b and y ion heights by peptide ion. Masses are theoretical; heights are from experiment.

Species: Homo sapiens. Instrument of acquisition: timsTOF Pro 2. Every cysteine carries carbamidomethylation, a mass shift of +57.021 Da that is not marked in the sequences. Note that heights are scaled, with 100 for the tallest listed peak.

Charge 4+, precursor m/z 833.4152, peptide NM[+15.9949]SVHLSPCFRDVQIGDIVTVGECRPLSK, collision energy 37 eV
380.710 (int. 94) [y6^2] / 573.800 (int. 71) [y10^2] / 600.383 (int. 52) [y5] / 679.877 (int. 80) [y12^2] / 760.413 (int. 39) [y6] / 765.901 (int. 63) [y14^2]
889.456 (int. 50) [y7] / 946.477 (int. 55) [y8] / 986.954 (int. 52) [b17^2] / 1043.496 (int. 100) [b18^2] / 1045.546 (int. 67) [y9] / 1093.030 (int. 36) [b19^2]
1143.554 (int. 8) [b20^2] / 1146.594 (int. 22) [y10]

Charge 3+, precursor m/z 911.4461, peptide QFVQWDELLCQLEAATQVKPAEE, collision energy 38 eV
287.148 (int. 44) [y5^2] / 445.193 (int. 87) [y4] / 451.235 (int. 67) [y8^2] / 486.753 (int. 39) [y9^2] / 503.261 (int. 100) [b4] / 522.272 (int. 89) [y10^2]
573.288 (int. 91) [y5] / 586.793 (int. 77) [y11^2] / 643.335 (int. 54) [y12^2] / 672.356 (int. 47) [y6] / 689.341 (int. 40) [b5] / 707.365 (int. 68) [y13^2]
787.380 (int. 61) [y14^2] / 800.415 (int. 61) [y7] / 804.367 (int. 13) [b6] / 843.922 (int. 15) [y15^2] / 901.463 (int. 61) [y8] / 933.410 (int. 40) [b7]
964.985 (int. 54) [y17^2] / 972.500 (int. 52) [y9] / 1022.499 (int. 44) [y18^2] / 1043.537 (int. 67) [y10] / 1046.494 (int. 98) [b8] / 1115.538 (int. 29) [y19^2]
1144.573 (int. 28) [b19^2] / 1159.578 (int. 58) [b9] / 1172.579 (int. 32) [y11] / 1179.568 (int. 22) [y20^2] / 1229.102 (int. 59) [y21^2] / 1285.663 (int. 19) [y12]
1319.609 (int. 15) [b10] / 1413.722 (int. 52) [y13] / 1447.667 (int. 14) [b11] / 1560.752 (int. 39) [b12] / 1573.753 (int. 20) [y14] / 1689.794 (int. 14) [b13]

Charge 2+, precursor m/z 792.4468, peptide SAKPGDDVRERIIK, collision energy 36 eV
556.273 (int. 43) [b6] / 658.425 (int. 100) [y5] / 671.299 (int. 92) [b7] / 913.594 (int. 98) [y7] / 1028.621 (int. 57) [y8] / 1297.722 (int. 33) [y11]

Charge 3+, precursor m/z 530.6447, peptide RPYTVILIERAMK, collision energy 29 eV
309.174 (int. 37) [b5^2] / 374.213 (int. 30) [y6^2] / 417.224 (int. 20) [b3] / 430.755 (int. 65) [y7^2] / 487.297 (int. 74) [y8^2] / 505.292 (int. 29) [y4]
518.272 (int. 63) [b4] / 536.831 (int. 30) [y9^2] / 617.341 (int. 68) [b5] / 634.334 (int. 50) [y5] / 656.890 (int. 39) [b11^2] / 722.411 (int. 43) [b12^2]
730.425 (int. 59) [b6] / 747.418 (int. 100) [y6] / 843.509 (int. 15) [b7] / 860.502 (int. 53) [y7] / 956.593 (int. 15) [b8] / 973.586 (int. 34) [y8]

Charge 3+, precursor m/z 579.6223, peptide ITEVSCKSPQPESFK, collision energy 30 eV
294.181 (int. 51) [y2] / 344.182 (int. 52) [b3] / 416.714 (int. 47) [y7^2] / 443.250 (int. 14) [b4] / 524.277 (int. 51) [y9^2] / 604.292 (int. 67) [y10^2]
607.309 (int. 100) [y5] / 647.808 (int. 61) [y11^2] / 697.343 (int. 74) [y12^2] / 735.367 (int. 53) [y6] / 761.864 (int. 64) [y13^2] / 812.388 (int. 72) [y14^2]
818.408 (int. 47) [b7] / 832.420 (int. 16) [y7] / 905.440 (int. 56) [b8] / 919.452 (int. 39) [y8] / 1294.610 (int. 26) [y11]

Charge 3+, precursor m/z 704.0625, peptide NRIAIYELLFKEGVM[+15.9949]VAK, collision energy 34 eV
439.244 (int. 45) [y8^2] / 455.272 (int. 95) [b4] / 487.277 (int. 100) [b8^2] / 563.322 (int. 83) [y5] / 568.357 (int. 67) [b5] / 620.344 (int. 61) [y6]
625.862 (int. 72) [y11^2] / 731.420 (int. 41) [b6] / 749.386 (int. 27) [y7] / 860.462 (int. 75) [b7] / 973.547 (int. 73) [b8] / 1024.550 (int. 41) [y9]
1086.631 (int. 85) [b9] / 1233.699 (int. 53) [b10]

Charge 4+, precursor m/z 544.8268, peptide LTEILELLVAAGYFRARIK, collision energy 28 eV
344.182 (int. 47) [b3] / 457.266 (int. 34) [b4] / 505.798 (int. 35) [y8^2] / 541.317 (int. 100) [y9^2] / 570.350 (int. 40) [b5] / 576.835 (int. 40) [y10^2]
626.370 (int. 84) [y11^2] / 682.912 (int. 25) [y12^2] / 699.392 (int. 49) [b6] / 803.975 (int. 28) [y14^2] / 812.476 (int. 33) [b7] / 860.517 (int. 40) [y15^2]
981.580 (int. 71) [y17^2]

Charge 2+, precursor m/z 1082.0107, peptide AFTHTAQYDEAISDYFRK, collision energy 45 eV
457.219 (int. 88) [b4] / 613.346 (int. 100) [y4] / 757.363 (int. 68) [b7] / 815.405 (int. 77) [y6] / 920.426 (int. 40) [b8] / 1035.453 (int. 57) [b9]
1128.568 (int. 95) [y9] / 1164.496 (int. 67) [b10]

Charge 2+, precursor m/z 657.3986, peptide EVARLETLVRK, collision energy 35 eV
456.257 (int. 94) [b4] / 616.414 (int. 72) [y5] / 698.383 (int. 95) [b6] / 745.457 (int. 43) [y6] / 799.431 (int. 70) [b7] / 858.541 (int. 100) [y7]
912.515 (int. 72) [b8] / 1011.583 (int. 56) [b9]

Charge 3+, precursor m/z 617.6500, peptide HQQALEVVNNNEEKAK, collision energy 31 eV
289.656 (int. 71) [b5^2] / 346.245 (int. 56) [y3] / 354.177 (int. 78) [b6^2] / 403.711 (int. 77) [b7^2] / 416.712 (int. 82) [y7^2] / 465.220 (int. 78) [b4]
473.733 (int. 91) [y8^2] / 475.287 (int. 37) [y4] / 523.267 (int. 100) [y9^2] / 567.289 (int. 38) [b10^2] / 578.305 (int. 37) [b5] / 604.330 (int. 38) [y5]
707.347 (int. 86) [b6] / 718.373 (int. 38) [y6] / 729.383 (int. 79) [y13^2] / 793.413 (int. 83) [y14^2] / 806.416 (int. 93) [b7] / 817.400 (int. 58) [b14^2]
832.416 (int. 62) [y7] / 857.442 (int. 54) [y15^2] / 905.484 (int. 46) [b8] / 946.459 (int. 89) [y8] / 1045.527 (int. 51) [y9] / 1144.596 (int. 59) [y10]
1376.655 (int. 57) [b12] / 1505.698 (int. 18) [b13]

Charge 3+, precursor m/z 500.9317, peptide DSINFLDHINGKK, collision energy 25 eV
430.193 (int. 53) [b4] / 462.767 (int. 100) [y8^2] / 536.301 (int. 65) [y9^2] / 585.283 (int. 57) [b10^2] / 593.322 (int. 88) [y10^2] / 649.864 (int. 73) [y11^2]
693.380 (int. 76) [y12^2] / 811.442 (int. 75) [y7] / 924.526 (int. 41) [y8] / 1071.595 (int. 31) [y9]

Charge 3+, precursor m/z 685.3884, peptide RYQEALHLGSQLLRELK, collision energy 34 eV
260.197 (int. 38) [y2] / 389.239 (int. 49) [y3] / 449.730 (int. 71) [b7^2] / 577.273 (int. 21) [b4] / 578.299 (int. 84) [b10^2] / 578.856 (int. 56) [y10^2]
642.328 (int. 69) [b11^2] / 648.310 (int. 39) [b5] / 658.425 (int. 20) [y5] / 761.394 (int. 88) [b6] / 898.453 (int. 35) [b7] / 954.526 (int. 100) [b16^2]
986.599 (int. 49) [y8] / 1043.621 (int. 21) [y9]

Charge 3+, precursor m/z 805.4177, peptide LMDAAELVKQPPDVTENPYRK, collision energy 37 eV
360.159 (int. 80) [b3] / 502.233 (int. 53) [b5] / 658.336 (int. 61) [y11^2] / 704.861 (int. 79) [b13^2] / 722.365 (int. 95) [y12^2] / 744.360 (int. 54) [b7]
786.412 (int. 66) [y13^2] / 804.919 (int. 56) [b15^2] / 806.416 (int. 100) [y6] / 843.428 (int. 53) [b8] / 892.489 (int. 59) [y15^2] / 907.463 (int. 68) [y7]
957.010 (int. 65) [y16^2] / 971.523 (int. 31) [b9] / 992.529 (int. 38) [y17^2] / 1028.047 (int. 46) [y18^2] / 1085.561 (int. 81) [y19^2] / 1196.634 (int. 57) [b11]
1315.664 (int. 19) [y11]